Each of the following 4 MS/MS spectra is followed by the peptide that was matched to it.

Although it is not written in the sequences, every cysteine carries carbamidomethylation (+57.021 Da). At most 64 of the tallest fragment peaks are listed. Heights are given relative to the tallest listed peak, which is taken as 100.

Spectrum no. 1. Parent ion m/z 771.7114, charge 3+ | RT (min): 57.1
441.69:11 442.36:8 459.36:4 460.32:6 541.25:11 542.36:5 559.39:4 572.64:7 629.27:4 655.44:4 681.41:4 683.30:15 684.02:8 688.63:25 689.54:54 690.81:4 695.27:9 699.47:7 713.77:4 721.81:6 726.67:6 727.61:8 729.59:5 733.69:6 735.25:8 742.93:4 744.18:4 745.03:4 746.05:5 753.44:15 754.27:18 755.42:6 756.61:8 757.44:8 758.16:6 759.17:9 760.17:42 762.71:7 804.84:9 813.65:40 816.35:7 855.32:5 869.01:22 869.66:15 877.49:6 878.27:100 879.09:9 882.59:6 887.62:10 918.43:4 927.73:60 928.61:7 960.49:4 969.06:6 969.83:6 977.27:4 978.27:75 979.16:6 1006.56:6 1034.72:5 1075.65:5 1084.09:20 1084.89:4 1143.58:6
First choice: DDQTVESYHIQDGHSVHLVK[Label:13C(6)] [85%] or another sequence or form [15%]
Assignments: 441.69 is y8^2, 460.32 is b4, 541.25 is b5-H2O, 542.36 is b5-H2O 13C, 559.39 is b5, 688.63 is y12^2 or y6, 695.27 is y18^3, 813.65 is y14^2 or b14^2, 869.01 is y15-H2O^2, 878.27 is y15^2, 882.59 is y8, 927.73 is y16^2, 978.27 is y17^2

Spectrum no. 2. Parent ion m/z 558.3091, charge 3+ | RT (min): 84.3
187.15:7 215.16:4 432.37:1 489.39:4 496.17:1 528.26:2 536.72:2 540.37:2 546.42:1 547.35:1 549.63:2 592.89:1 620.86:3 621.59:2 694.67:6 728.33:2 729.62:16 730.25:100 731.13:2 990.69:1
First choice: TIAFIHPDLGIGGAER[Label:13C(6)] [90%]
Assignments: 187.15 is a2, 215.16 is b2, 546.42 is b5, 620.86 is y12^2, 694.67 is y13^2, 730.25 is y14^2

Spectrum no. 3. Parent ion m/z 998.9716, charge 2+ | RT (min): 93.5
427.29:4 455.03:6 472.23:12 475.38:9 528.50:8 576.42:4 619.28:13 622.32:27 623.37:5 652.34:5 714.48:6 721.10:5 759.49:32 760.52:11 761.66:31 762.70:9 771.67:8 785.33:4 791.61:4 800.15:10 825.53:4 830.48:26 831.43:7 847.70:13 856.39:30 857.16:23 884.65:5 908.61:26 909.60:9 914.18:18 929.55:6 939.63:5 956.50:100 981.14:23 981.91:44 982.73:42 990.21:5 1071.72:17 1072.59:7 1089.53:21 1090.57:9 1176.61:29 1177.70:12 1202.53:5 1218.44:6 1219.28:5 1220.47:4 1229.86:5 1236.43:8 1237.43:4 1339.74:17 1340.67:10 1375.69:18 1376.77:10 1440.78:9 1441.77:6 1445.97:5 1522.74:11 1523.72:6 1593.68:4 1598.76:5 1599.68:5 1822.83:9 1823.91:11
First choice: GIDLGTTYSCVAHFANDR [90%]
Assignments: 475.38 is y4, 622.32 is y5, 623.37 is y5 13C, 721.10 is y12^2, 759.49 is y6, 760.52 is y6 13C, 771.67 is y13^2, 800.15 is y14^2, 830.48 is y7, 831.43 is y7 13C, 847.70 is y15-H2O^2, 856.39 is y15^2, 908.61 is b9, 909.60 is b9 13C, 914.18 is y16^2, 929.55 is y8, 990.21 is parent-H2O^2, 1089.53 is y9, 1090.57 is y9 13C, 1176.61 is y10, 1177.70 is y10 13C, 1339.74 is y11, 1340.67 is y11 13C, 1375.69 is b13, 1376.77 is b13 13C, 1440.78 is y12, 1441.77 is y12 13C, 1522.74 is b14, 1593.68 is b15, 1598.76 is y14, 1599.68 is y14 13C, 1822.83 is b17, 1823.91 is b17 13C

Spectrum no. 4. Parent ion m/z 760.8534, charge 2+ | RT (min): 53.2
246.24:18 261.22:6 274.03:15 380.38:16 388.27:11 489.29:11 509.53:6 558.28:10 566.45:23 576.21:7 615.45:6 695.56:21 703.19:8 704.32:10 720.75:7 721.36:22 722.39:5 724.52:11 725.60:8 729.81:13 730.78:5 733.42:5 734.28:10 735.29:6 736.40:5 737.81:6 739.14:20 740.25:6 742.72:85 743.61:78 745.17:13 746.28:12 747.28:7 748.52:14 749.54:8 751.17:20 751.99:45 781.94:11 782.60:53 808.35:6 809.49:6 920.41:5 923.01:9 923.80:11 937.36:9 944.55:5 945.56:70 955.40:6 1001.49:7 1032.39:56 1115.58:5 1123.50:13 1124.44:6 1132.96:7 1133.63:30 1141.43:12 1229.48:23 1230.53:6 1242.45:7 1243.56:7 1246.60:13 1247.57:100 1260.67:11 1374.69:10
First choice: CINTSYSEGELNK[Label:13C(6)] [99%]
Assignments: 246.24 is a2, 274.03 is b2, 380.38 is y3, 388.27 is b3, 489.29 is b4, 509.53 is y4, 558.28 is b5-H2O, 566.45 is y5, 576.21 is b5, 615.45 is y11-H2O^2, 695.56 is y6, 721.36 is b6-H2O, 739.14 is b6, 740.25 is b6 13C, 751.99 is parent-H2O^2, 782.60 is y7, 808.35 is b7-H2O, 809.49 is b7-NH3, 937.36 is b8-H2O, 945.56 is y8, 955.40 is b8, 1032.39 is y9, 1115.58 is y10-H2O, 1123.50 is b10-H2O, 1133.63 is y10, 1141.43 is b10, 1247.57 is y11

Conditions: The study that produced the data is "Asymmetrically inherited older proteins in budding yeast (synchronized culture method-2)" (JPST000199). Organism: Saccharomyces cerevisiae. Virgin G1 cells cell-surface biotinylated, one synchronized cycle with stable-isotope amino acid labelling of new proteins; mothers and daughters separated; proteins fractionated (24 fractions) and analysed by LC-MS/MS on LTQ Orbitrap. Proteins were digested with trypsin. Data were collected on LTQ Orbitrap. Fragments were measured at unit resolution, so match them within 0.5 m/z.